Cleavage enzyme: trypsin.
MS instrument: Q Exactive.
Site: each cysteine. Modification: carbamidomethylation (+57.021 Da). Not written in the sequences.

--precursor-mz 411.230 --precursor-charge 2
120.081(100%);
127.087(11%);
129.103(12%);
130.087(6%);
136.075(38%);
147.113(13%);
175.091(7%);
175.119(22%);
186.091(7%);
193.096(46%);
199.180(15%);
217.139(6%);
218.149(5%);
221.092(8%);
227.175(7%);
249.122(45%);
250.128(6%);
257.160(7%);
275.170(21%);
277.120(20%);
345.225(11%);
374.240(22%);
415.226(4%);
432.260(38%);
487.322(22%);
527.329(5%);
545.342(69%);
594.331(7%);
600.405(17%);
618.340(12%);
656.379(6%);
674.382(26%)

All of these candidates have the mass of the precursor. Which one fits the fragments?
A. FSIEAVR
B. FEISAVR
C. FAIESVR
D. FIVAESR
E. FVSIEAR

B, which is FEISAVR.

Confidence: 0.99
Peak annotations: 175.119 = y1, 345.225 = y3, 432.260 = y4, 545.342 = y5, 674.382 = y6, 277.120 = b2, 257.160 = y2-NH3, 415.226 = y4-NH3, 527.329 = y5-H2O, 656.379 = y6-H2O, 249.122 = a2, 120.081 = F immonium